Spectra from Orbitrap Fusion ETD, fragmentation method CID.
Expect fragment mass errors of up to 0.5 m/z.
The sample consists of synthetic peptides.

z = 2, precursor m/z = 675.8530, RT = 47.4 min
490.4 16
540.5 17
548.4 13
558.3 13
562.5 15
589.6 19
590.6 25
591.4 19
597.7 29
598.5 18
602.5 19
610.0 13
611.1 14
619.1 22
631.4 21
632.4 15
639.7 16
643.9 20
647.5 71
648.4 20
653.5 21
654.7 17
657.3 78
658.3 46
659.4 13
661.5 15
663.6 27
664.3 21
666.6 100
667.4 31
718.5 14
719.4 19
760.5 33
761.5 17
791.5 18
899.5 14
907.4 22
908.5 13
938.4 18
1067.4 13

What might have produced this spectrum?
VAIEFSLEEWK - secure

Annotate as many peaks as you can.
y6 = 791.5; y7 = 938.4; y8 = 1067.4; b6 = 647.5; b7 = 760.5; parent-H2O 2+ = 666.6; b6 M+1 = 648.4; b7 M+1 = 761.5

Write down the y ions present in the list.
y6, y7 and y8.

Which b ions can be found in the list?
b6 and b7.